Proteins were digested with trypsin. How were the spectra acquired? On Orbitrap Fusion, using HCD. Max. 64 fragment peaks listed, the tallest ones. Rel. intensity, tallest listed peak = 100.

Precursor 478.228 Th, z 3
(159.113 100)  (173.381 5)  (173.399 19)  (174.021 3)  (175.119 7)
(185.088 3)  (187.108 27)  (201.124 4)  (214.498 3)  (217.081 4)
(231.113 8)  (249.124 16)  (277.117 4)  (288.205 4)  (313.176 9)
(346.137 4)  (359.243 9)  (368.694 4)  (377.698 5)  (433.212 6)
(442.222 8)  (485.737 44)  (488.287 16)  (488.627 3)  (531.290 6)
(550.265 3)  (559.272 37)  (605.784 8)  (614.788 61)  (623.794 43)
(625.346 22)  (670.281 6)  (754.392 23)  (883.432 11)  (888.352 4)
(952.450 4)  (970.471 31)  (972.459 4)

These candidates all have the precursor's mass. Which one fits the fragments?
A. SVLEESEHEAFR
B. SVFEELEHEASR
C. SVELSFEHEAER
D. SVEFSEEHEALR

The answer is D. How many b and y ions match? 3 for A, 6 for B, 4 for C and 15 for D.

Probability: 99%
Ion assignments: 159.113 [a2], 175.119 [y1], 187.108 [b2], 288.205 [y2], 313.176 [y5^2+], 359.243 [y3], 368.694 [y6-H2O^2+], 377.698 [y6^2+], 433.212 [y7-H2O^2+], 442.222 [y7^2+], 485.737 [y8^2+], 488.287 [y4], 550.265 [y9-H2O^2+], 559.272 [y9^2+], 614.788 [y10-H2O^2+], 623.794 [y10^2+], 625.346 [y5], 754.392 [y6], 883.432 [y7], 952.450 [y8-H2O], 970.471 [y8]